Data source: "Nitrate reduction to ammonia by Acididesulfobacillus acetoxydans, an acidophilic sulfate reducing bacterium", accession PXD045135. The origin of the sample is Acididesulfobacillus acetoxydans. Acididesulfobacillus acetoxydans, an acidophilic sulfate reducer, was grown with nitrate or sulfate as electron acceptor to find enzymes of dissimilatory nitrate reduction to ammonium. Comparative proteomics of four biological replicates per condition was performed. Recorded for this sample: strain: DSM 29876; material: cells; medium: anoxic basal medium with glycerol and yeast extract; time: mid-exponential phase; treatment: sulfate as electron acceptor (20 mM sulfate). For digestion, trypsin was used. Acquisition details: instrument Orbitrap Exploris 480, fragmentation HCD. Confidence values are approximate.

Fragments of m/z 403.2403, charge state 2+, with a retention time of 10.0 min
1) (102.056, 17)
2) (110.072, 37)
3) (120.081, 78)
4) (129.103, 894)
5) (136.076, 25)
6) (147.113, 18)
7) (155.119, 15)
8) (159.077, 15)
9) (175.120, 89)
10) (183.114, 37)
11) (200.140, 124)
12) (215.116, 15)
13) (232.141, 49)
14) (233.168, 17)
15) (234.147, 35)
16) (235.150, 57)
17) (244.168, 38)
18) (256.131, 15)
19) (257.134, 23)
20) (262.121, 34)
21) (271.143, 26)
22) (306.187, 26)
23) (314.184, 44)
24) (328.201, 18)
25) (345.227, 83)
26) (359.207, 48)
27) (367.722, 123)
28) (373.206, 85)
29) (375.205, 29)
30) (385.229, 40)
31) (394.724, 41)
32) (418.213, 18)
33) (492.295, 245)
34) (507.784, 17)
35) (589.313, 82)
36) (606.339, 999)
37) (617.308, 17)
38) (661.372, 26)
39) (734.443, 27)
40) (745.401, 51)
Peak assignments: 175.120 [y1+], 232.141 [y2+], 345.227 [y3+], 492.295 [y4+], 606.339 [y5+], 734.443 [y6+], 367.722 [y6++], 200.140 [b2+], 314.184 [b3+], 215.116 [y2-NH3+], 328.201 [y3-NH3+], 589.313 [y5-NH3+], 359.207 [y6-NH3++], 183.114 [b2-NH3+], 394.724 [p-NH3++], 262.121 [int(NF)], 375.205 [int(NFL)], 120.081 [F immonium]
Suggested sequence: AKNFLGR
Probability: 99%
Close rivals: none close
PTMs: none
Mass error: +6.7 ppm
Share of listed intensity explained: 59%
Backbone bonds with an ion: 6 of 6
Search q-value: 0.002
Protein match: Nitroreductase (DEACI_2857, A0A8S0WQ45)
Protein's organism: Acididesulfobacillus acetoxydans
Precursor neutral mass: 804.466 Da
Residues whose order the peaks leave open: none